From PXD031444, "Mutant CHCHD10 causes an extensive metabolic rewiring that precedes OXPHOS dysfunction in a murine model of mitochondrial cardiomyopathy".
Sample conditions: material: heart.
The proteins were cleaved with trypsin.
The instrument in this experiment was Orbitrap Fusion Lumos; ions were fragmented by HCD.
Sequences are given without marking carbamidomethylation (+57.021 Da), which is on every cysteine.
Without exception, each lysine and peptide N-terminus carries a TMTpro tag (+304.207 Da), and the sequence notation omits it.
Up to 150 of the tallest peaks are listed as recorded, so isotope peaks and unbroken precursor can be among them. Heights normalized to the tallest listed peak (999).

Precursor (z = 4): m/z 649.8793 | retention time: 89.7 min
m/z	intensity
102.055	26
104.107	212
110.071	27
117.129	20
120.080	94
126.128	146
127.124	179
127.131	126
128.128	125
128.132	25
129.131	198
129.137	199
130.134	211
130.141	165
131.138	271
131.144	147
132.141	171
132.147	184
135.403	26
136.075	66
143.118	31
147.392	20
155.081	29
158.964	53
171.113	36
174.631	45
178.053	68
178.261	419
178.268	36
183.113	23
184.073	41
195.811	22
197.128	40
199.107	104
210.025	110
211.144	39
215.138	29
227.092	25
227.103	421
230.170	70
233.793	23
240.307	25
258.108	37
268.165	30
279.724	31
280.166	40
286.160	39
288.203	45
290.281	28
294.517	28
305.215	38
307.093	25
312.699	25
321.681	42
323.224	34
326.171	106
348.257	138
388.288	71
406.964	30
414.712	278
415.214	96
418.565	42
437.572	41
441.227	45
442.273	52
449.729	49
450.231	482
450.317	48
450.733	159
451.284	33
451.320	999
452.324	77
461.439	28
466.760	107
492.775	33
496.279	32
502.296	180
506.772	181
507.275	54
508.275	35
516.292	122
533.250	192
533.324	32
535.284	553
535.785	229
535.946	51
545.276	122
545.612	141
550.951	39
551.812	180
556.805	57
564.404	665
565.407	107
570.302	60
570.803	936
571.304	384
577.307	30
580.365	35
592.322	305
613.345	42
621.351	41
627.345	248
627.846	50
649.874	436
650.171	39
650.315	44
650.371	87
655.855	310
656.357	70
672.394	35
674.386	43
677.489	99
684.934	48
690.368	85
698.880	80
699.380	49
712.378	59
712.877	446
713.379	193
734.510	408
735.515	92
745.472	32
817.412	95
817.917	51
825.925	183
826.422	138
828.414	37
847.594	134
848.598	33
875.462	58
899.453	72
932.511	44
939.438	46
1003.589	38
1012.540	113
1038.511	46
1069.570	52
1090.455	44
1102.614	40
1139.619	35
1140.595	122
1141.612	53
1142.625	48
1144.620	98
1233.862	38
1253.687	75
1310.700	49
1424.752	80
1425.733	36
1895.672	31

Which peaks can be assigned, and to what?
y1 451.320
y2 564.404
y3 677.489
y4 734.510
y5 847.594
b1 442.273
b2^2+ 286.160
b3^2+ 321.681
b5 828.414
b5^2+ 414.712
b6 899.453
b6^2+ 450.231
b7 1012.540
b7^2+ 506.772
b8 1069.570
b8^2+ 535.284
b9 1140.595
b9^2+ 570.803
b10 1253.687
b10^2+ 627.345
b11 1310.700
b11^2+ 655.855
b12 1424.752
b12^2+ 712.877
b14^2+ 825.925
b15^2+ 875.462
b6-H2O^2+ 441.227
b14-NH3^2+ 817.412
int LG-CO 143.118
int LG 171.113
int PE-CO 199.107
int PE 227.103
int EAG 258.108
int PEV 326.171
int PEVLG 496.279
E immonium 102.055
H immonium 110.071
tag ion 305.215
reporter ion 126.128
reporter ion 127.124
reporter ion 127.131
reporter ion 128.128
reporter ion 128.132
reporter ion 129.131
reporter ion 129.137
reporter ion 130.134
reporter ion 130.141
reporter ion 131.138
reporter ion 131.144
reporter ion 132.141
reporter ion 132.147
b5^2+ isotope 415.214
b6^2+ isotope 450.733
y1 isotope 452.324
b7^2+ isotope 507.275
b8^2+ isotope 535.785
y2 isotope 565.407
b9^2+ isotope 571.304
b10^2+ isotope 627.846
b11^2+ isotope 656.357
b12^2+ isotope 713.379
y4 isotope 735.515
b14-NH3^2+ isotope 817.917
b14^2+ isotope 826.422
y5 isotope 848.598

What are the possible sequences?
HEAGEALGAIGNPEVLGLLK - confident, 99%